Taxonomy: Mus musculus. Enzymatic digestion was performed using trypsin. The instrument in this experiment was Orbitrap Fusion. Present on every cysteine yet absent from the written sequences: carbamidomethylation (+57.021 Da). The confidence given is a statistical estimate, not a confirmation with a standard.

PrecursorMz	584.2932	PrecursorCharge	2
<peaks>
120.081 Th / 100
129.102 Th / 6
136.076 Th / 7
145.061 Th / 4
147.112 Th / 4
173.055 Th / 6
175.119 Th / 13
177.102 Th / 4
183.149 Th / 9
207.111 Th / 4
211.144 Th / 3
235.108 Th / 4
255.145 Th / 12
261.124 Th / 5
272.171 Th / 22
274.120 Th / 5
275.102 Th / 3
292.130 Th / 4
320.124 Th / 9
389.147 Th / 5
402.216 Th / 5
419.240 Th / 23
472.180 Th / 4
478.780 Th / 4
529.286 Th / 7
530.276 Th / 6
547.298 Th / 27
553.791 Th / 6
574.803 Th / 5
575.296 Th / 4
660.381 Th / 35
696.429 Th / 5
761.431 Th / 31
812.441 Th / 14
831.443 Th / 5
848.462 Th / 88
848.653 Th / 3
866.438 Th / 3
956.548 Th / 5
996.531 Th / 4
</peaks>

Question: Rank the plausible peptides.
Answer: DGFSTLQFPR
Chance of being right: 99%

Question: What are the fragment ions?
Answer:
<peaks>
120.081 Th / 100 F immonium
129.102 Th / 6 unknown
136.076 Th / 7 unknown
145.061 Th / 4 a2+
147.112 Th / 4 unknown
173.055 Th / 6 b2+
175.119 Th / 13 y1+
177.102 Th / 4 unknown
183.149 Th / 9 unknown
207.111 Th / 4 int. FS-CO
211.144 Th / 3 unknown
235.108 Th / 4 int. FS
255.145 Th / 12 y2-NH3+
261.124 Th / 5 unknown
272.171 Th / 22 y2+
274.120 Th / 5 unknown
275.102 Th / 3 unknown
292.130 Th / 4 a3+
320.124 Th / 9 b3+
389.147 Th / 5 b4-H2O+
402.216 Th / 5 y3-NH3+
419.240 Th / 23 y3+
472.180 Th / 4 unknown
478.780 Th / 4 unknown
529.286 Th / 7 y4-H2O+
530.276 Th / 6 y4-NH3+
547.298 Th / 27 y4+
553.791 Th / 6 unknown
574.803 Th / 5 unknown
575.296 Th / 4 unknown
660.381 Th / 35 y5+
696.429 Th / 5 unknown
761.431 Th / 31 y6+
812.441 Th / 14 unknown
831.443 Th / 5 y7-NH3+
848.462 Th / 88 y7+
848.653 Th / 3 unknown
866.438 Th / 3 unknown
956.548 Th / 5 unknown
996.531 Th / 4 unknown
</peaks>

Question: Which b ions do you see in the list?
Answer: b2 and b3.

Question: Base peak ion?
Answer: mz=120.081; ion=F immonium; description=the immonium ion of phenylalanine

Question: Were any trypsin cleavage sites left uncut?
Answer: There are none.

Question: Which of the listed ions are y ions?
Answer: y1, y2, y3, y4, y5, y6 and y7.